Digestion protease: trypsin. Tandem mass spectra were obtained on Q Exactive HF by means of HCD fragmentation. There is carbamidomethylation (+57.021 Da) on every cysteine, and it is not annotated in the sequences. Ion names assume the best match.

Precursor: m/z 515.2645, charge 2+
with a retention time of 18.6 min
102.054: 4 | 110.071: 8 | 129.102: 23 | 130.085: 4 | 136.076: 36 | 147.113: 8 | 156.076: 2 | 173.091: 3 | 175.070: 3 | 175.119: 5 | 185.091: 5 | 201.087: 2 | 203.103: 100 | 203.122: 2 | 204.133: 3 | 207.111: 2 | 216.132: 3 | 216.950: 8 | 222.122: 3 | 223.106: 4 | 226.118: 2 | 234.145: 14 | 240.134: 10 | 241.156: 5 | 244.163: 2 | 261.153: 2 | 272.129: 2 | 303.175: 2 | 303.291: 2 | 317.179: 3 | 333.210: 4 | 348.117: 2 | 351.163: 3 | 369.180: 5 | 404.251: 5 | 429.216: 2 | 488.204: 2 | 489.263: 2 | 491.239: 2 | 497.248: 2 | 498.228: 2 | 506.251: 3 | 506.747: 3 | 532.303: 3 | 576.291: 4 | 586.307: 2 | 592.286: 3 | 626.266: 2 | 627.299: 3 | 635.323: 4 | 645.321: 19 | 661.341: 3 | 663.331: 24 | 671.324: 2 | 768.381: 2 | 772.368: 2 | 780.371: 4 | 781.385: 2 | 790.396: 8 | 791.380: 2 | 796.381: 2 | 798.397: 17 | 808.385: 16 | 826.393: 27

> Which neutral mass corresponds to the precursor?
M = (m/z − 1.00728) × 2 = 1028.514 Da.

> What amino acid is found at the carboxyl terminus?
Lysine, K.

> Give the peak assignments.
147.113 -> y1 +K; 234.145 -> y2 +S; 333.210 -> y3 +V; 404.251 -> y4 +A; 532.303 -> y5 +Q; 661.341 -> y6 +E; 790.396 -> y7 +E; 240.134 -> b2 +[-17.0265]-QK; 369.180 -> b3 +E; 498.228 -> b4 +E; 626.266 -> b5 +Q; 796.381 -> b7 +AV; 129.102 -> y1-H2O; 130.085 -> y1-NH3; 216.132 -> y2-H2O; 222.122 -> b2-H2O; 223.106 -> b2-NH3; 351.163 -> b3-H2O; 506.251 -> precursor-H2O^2+; 506.747 -> precursor-NH3^2+; 102.054 -> E immonium

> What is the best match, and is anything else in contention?
[-17.0265]-QKEEQAVSK
Confidence: 0.99
Other contenders: none

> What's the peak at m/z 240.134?
What appears at m/z 240.134 is b2, namely the first 2 residues (QK), charge 1+.